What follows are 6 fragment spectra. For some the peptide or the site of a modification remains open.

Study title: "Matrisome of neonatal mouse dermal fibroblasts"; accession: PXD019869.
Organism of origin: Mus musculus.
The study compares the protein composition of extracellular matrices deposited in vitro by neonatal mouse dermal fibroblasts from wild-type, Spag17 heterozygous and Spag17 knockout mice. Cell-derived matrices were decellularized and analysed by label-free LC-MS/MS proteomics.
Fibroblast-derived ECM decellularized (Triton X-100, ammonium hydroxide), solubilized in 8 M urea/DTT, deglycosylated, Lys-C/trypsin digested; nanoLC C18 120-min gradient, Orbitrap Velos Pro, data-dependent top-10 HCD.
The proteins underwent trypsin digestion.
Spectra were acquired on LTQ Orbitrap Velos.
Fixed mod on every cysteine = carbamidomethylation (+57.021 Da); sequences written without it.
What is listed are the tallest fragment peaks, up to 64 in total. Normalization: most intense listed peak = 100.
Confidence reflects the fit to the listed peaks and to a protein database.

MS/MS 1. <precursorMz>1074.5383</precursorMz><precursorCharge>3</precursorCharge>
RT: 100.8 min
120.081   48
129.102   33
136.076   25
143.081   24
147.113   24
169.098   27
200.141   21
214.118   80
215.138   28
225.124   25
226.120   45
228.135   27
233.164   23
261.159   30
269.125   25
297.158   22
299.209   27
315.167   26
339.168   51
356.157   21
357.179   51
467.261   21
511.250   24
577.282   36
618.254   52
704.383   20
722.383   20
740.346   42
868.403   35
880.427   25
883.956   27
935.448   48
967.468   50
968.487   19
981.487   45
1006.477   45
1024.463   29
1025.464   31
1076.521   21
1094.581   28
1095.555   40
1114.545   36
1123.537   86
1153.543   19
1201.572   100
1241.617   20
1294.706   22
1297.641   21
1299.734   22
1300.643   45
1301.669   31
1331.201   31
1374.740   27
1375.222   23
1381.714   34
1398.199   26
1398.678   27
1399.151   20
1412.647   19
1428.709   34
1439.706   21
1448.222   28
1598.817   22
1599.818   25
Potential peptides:
1) FIFNTVGAFDEVNPAGIQVSFVQYSDEVK via the M+1 peak - 0.90
Peak identities:
120.081 → imm(F)
129.102 → y1-H2O
136.076 → imm(Y)
147.113 → y1
226.120 → internal-PAG
228.135 → internal-VGA
233.164 → a2
261.159 → b2
297.158 → internal-NTV-H2O
315.167 → internal-NTV
467.261 → internal-PAGIQ
577.282 → y5
704.383 → b6-H2O
722.383 → b6
740.346 → y6
868.403 → y7
883.956 → y16(2+)
967.468 → y8
981.487 → y18-H2O(2+)
1114.545 → y9
1201.572 → y10
1300.643 → y11
1398.199 → y26-H2O(2+)
1398.678 → y26-NH3(2+)
1428.709 → y12
1598.817 → y14
1599.818 → y14 isotope

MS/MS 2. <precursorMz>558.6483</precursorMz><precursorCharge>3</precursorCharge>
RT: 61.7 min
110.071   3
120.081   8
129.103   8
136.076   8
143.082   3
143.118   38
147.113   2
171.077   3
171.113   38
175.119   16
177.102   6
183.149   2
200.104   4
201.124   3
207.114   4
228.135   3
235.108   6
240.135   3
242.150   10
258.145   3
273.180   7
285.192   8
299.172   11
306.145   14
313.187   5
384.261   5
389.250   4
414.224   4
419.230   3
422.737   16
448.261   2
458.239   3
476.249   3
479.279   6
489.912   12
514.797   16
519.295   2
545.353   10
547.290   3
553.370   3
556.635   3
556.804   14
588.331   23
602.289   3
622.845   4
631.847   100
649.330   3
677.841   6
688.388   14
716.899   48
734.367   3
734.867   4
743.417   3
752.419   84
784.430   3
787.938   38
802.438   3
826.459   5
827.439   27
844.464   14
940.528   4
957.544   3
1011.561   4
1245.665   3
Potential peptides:
1) VAAGISFAIPSDRITR - 0.99
Peak identities:
120.081 → imm(F)
143.082 → internal-AA
143.118 → a2
171.113 → b2
175.119 → y1
200.104 → internal-AAG
201.124 → internal-IS
207.114 → internal-SF-CO
235.108 → internal-SF
240.135 → internal-GIS-H2O
242.150 → b3
258.145 → internal-GIS
273.180 → y4(2+)
299.172 → b4
306.145 → internal-SFA
313.187 → internal-AAGI
389.250 → y3
414.224 → y7-NH3(2+)
419.230 → internal-ISFA
422.737 → y7(2+)
479.279 → y8(2+)
514.797 → y9(2+)
545.353 → y4
588.331 → y10(2+)
622.845 → y11-H2O(2+)
631.847 → y11(2+)
688.388 → y12(2+)
716.899 → y13(2+)
743.417 → y14-H2O(2+)
752.419 → y14(2+)
787.938 → y15(2+)
826.459 → y7-H2O
827.439 → y7-NH3
844.464 → y7
940.528 → y8-NH3
957.544 → y8
1011.561 → y9-NH3
1245.665 → y11-NH3

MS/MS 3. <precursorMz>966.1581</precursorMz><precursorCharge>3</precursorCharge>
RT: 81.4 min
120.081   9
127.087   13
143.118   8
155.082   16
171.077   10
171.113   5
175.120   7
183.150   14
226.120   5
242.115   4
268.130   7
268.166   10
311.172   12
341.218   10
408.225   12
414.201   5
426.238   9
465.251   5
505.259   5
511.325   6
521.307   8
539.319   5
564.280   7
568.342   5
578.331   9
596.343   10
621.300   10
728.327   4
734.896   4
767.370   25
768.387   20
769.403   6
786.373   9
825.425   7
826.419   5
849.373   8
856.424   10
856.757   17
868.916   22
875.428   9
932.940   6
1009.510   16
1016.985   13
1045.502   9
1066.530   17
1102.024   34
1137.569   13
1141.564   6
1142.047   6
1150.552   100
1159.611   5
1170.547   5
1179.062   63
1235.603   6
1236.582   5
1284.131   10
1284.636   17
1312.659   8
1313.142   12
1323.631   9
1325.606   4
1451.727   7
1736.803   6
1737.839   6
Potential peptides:
1) GLTGPIGPPGPAGANGEKGEVGPPGPSGSTGAR - 0.60
Peak identities:
143.118 → a2
171.113 → b2
175.120 → y1
226.120 → internal-GPA
242.115 → internal-GPS
268.166 → internal-GPI
311.172 → b4-H2O
408.225 → b5-H2O
426.238 → b5
511.325 → a6
521.307 → b6-H2O
539.319 → b6
568.342 → a7
578.331 → b7-H2O
596.343 → b7
868.916 → y19-NH3(2+)
932.940 → y21-NH3(2+)
1016.985 → y23-NH3(2+)
1045.502 → y24-NH3(2+)
1142.047 → y26-H2O(2+)
1170.547 → y27-H2O(2+)
1284.636 → y29(2+)
1313.142 → y30(2+)
1736.803 → y19-NH3

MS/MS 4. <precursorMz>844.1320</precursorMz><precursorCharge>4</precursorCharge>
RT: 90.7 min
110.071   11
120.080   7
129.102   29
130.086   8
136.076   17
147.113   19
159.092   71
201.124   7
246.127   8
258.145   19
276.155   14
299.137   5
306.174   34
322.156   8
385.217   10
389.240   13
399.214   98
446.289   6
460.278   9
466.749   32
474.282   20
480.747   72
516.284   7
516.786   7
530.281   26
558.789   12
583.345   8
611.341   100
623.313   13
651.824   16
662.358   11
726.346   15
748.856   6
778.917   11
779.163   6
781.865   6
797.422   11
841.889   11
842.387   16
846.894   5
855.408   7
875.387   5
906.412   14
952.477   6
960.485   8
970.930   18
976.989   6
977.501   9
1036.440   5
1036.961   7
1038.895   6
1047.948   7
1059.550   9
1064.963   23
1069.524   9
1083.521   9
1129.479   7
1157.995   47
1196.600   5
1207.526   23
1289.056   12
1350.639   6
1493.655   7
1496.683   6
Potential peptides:
1) RAFVHWYVGEGMEEGEFSEAREDMAALEK - 0.99
Peak identities:
110.071 → imm(H)
120.080 → imm(F)
129.102 → y1-H2O
130.086 → y1-NH3
136.076 → imm(Y)
147.113 → y1
159.092 → imm(W)
258.145 → y2-H2O
276.155 → y2
306.174 → b5(2+)
389.240 → y3
399.214 → b6(2+)
446.289 → a4
460.278 → y4
474.282 → b4
480.747 → b7(2+)
530.281 → b8(2+)
558.789 → b9(2+)
583.345 → a5
611.341 → b5
623.313 → b10(2+)
651.824 → b11(2+)
662.358 → y6
748.856 → y13(2+)
781.865 → b13(2+)
797.422 → b6
841.889 → y15(2+)
842.387 → y15(2+) isotope
960.485 → b7
970.930 → y17(2+)
1047.948 → b18-NH3(2+)
1059.550 → b8
1064.963 → y19(2+)
1129.479 → y20(2+)
1157.995 → y21(2+)
1207.526 → y22(2+)
1289.056 → y23(2+)

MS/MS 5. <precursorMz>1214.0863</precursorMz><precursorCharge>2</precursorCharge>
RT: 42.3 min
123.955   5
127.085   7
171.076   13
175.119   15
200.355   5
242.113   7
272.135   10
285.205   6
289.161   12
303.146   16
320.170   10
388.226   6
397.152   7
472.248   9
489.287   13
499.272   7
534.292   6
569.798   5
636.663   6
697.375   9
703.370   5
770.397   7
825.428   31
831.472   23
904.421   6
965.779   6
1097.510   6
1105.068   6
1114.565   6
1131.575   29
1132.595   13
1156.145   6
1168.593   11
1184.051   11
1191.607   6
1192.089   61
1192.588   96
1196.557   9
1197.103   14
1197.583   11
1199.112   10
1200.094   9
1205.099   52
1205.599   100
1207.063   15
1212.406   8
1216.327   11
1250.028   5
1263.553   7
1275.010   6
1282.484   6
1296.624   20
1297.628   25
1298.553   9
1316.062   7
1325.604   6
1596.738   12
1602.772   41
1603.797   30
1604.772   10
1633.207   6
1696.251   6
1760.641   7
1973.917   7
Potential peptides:
1) YRITYQPSTGEGNEQTITVGGR - 0.90
Peak identities:
175.119 → y1
272.135 → y3-NH3
289.161 → y3
303.146 → b2-NH3
320.170 → b2
388.226 → y4
472.248 → y5-NH3
489.287 → y5
697.375 → b5
825.428 → b6
831.472 → y8
904.421 → b16-H2O(2+)
1114.565 → y11-NH3
1131.575 → y11
1205.099 → precursor-H2O(2+)
1205.599 → precursor-NH3(2+)
1296.624 → b11
1297.628 → b11 isotope
1596.738 → b14
1602.772 → y16

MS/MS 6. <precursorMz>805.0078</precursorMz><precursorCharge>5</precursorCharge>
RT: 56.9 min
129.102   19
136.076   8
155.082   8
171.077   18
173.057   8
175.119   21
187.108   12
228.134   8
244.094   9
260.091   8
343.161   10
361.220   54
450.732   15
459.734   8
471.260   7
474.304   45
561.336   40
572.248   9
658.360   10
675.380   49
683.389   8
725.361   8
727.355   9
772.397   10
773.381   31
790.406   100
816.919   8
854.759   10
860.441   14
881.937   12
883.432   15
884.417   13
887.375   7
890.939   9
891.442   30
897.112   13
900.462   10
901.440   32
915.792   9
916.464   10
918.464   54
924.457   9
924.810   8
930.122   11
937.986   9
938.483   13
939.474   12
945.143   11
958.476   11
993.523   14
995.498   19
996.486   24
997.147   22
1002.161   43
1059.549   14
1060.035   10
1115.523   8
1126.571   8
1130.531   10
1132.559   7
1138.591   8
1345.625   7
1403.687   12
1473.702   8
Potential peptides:
1) GDSPASSKPVSINYKTEIDKPSQMQVTDVQDNSISVR - 0.99
Peak identities:
136.076 → imm(Y)
173.057 → b2
175.119 → y1
187.108 → internal-VS
228.134 → internal-IN
244.094 → internal-QD
260.091 → b3
343.161 → internal-DVQ
361.220 → y3
450.732 → y8-H2O(2+)
459.734 → y8(2+)
471.260 → internal-PASSK
474.304 → y4
561.336 → y5
572.248 → internal-PSQMQ
658.360 → y6-NH3
675.380 → y6
772.397 → y7-H2O
773.381 → y7-NH3
790.406 → y7
816.919 → b16(2+)
897.112 → b25(3+)
900.462 → y8-H2O
901.440 → y8-NH3
918.464 → y8
930.122 → b26(3+)
937.986 → b18(2+)
938.483 → b18(2+) isotope
995.498 → b19(2+)
1002.161 → b28(3+)
1059.549 → b20(2+)
1115.523 → y10-NH3
1126.571 → b12
1132.559 → y10
1403.687 → b14